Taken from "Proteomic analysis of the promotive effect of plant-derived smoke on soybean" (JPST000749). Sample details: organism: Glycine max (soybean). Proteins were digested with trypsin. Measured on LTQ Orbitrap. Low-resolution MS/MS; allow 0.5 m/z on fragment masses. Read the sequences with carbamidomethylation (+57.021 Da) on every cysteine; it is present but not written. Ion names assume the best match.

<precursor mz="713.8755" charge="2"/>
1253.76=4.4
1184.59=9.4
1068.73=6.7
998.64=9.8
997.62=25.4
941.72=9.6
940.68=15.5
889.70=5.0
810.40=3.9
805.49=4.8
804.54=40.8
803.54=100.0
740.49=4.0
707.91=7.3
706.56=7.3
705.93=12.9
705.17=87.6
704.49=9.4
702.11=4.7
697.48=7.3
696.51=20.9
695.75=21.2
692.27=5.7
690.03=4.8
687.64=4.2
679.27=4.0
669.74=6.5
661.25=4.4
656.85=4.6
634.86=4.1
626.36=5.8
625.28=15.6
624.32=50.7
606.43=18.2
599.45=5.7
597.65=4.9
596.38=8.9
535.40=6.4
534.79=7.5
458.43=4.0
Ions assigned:
y4	458.43
y6 +TF	706.56
y7 +P	803.54
y8 +H	940.68
y9 +G	997.62
y10 +A	1068.73
y10²⁺	534.79
y11²⁺ +E	599.45
y12²⁺ +A	634.86
b7	624.32
b7-H2O	606.43
a7	596.38
parent-H2O²⁺	705.17
b7 13C	625.28
y7 13C	804.54
y8 13C	941.72
y9 13C	998.64
Rank 1: ASAEAGHPTFALVR
Assignment confidence: very high, 99%
Alternatives: none
Formula: C63H99N19O19
Theoretical neutral mass: 1425.7365 Da
Precursor error: -0.0 ppm
Share of listed intensity explained: 72%
Bonds covered: 8 of 13
Precursor neutral mass: 1425.736 Da
Order not fixed by the main ion series: A1-S2, T9-F10, A11-R14